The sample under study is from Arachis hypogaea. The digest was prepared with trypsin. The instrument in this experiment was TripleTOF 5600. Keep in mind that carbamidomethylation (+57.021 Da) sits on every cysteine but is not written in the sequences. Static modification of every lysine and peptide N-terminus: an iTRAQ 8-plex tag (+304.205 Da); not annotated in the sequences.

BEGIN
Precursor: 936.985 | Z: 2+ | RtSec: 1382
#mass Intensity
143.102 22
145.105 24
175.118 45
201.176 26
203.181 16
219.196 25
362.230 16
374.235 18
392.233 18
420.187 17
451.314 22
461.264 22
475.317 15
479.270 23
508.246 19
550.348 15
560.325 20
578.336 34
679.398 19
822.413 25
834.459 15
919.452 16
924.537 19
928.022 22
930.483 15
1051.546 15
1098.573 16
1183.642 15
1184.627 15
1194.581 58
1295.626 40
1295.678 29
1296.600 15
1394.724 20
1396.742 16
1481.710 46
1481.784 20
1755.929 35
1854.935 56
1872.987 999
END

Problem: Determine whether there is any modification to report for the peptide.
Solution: No, there is none to report.

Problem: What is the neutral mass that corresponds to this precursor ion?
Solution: Mass (neutral) 1871.955 Da, computed as (m/z − 1.00728) × 2.

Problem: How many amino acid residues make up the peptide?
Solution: 15 residues long.

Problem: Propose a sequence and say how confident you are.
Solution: SSVTGSDINSLAFDR
Est. probability: 99%

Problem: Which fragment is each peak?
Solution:
1194.581: y11
1481.710: y14
175.118: y1
1295.626: y12
578.336: b3
822.413: y7
479.270: b2
461.264: b2-H2O
560.325: b3-H2O
679.398: b4
508.246: y4
420.187: y3-NH3
1051.546: b8
550.348: a3

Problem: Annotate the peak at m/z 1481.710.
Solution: Peak m/z 1481.710 -> y14: the last 14 residues (SVTGSDINSLAFDR), charge 1+.

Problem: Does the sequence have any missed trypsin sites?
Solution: No missed sites.